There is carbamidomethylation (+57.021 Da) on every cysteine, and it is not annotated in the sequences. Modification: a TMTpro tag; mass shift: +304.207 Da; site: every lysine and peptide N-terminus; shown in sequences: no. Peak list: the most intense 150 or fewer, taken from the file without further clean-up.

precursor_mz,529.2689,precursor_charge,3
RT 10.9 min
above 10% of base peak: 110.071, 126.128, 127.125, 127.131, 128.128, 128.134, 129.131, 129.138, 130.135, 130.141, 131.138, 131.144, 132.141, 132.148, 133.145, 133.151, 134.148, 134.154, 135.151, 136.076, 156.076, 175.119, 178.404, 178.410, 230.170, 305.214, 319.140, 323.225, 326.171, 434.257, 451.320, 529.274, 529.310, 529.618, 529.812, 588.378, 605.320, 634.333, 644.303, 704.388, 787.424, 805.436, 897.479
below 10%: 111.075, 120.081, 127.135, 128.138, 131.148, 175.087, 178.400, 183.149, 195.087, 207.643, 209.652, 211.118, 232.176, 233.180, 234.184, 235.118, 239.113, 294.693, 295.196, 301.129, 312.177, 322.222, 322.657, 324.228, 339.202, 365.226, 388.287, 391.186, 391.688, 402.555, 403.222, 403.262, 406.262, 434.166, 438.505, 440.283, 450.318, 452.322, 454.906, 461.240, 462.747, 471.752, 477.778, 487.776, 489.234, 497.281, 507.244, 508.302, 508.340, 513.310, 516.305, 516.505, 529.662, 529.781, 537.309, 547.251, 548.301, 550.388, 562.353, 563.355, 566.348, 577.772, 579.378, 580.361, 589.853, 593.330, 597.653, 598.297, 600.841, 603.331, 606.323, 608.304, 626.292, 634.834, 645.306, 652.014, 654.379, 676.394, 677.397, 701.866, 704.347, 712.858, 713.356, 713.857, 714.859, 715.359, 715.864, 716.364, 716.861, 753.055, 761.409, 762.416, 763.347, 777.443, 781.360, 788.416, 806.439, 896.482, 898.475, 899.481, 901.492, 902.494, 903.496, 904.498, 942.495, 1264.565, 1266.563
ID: ENGVTHPIDYH (confidence 0.99)
Theoretical neutral mass: 1584.7857 Da | Intensity explained: 73% | Bonds covered: 10 of 10 | Organism: Homo sapiens | Precursor neutral mass: 1584.785 Da | Termini: one end was not made by the enzyme
Annotated peaks: immonium H 110.07 | immonium H 13C 111.08 | reporter 126.13 | reporter 127.13 | reporter 127.13 | reporter 127.14 | reporter 128.13 | reporter 128.13 | reporter 128.14 | reporter 129.13 | reporter 129.14 | reporter 130.14 | reporter 130.14 | reporter 131.14 | reporter 131.14 | reporter 131.15 | reporter 132.14 | reporter 132.15 | reporter 133.15 | reporter 133.15 | reporter 134.15 | reporter 134.15 | reporter 135.15 | immonium Y 136.08 | y1 156.08 | y2-H2O 301.13 | intact tag 305.21 | y2 319.14 | y5 2+ 322.66 | int. PID 326.17 | y6 2+ 391.19 | y6 2+ 13C 391.69 | a1 406.26 | y3 434.17 | b1 434.26 | b6-H2O 2+ 462.75 | b6 2+ 471.75 | int. PIDY 489.23 | y4 547.25 | b2 548.30 | b3 605.32 | b3 13C 606.32 | y5-H2O 626.29 | b9 2+ 634.33 | b9 2+ 13C 634.83 | y5 644.30 | y5 13C 645.31 | a4 676.39 | a4 13C 677.40 | b4 704.39 | b10 2+ 715.86 | b10 2+ 13C 716.36 | b10 2+ 13C2 716.86 | y6-H2O 763.35 | a5 777.44 | y6 781.36 | b5-H2O 787.42 | b5-NH3 788.42 | b5 805.44 | b5 13C 806.44 | b6 942.50

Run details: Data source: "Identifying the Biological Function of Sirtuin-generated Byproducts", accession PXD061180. Sample species: Homo sapiens. Sample details: strain: HCT116; material: cell lysate; extract: soluble fraction after 48-58 °C heat gradient; multiplexed treatments: water control, O-acetyl-ADP-ribose, ADP-ribose, nicotinamide, NAD, AMP (1 mM each). The enzyme used for digestion was trypsin. Peptides were fragmented with HCD and the spectra were recorded on Orbitrap Fusion Lumos.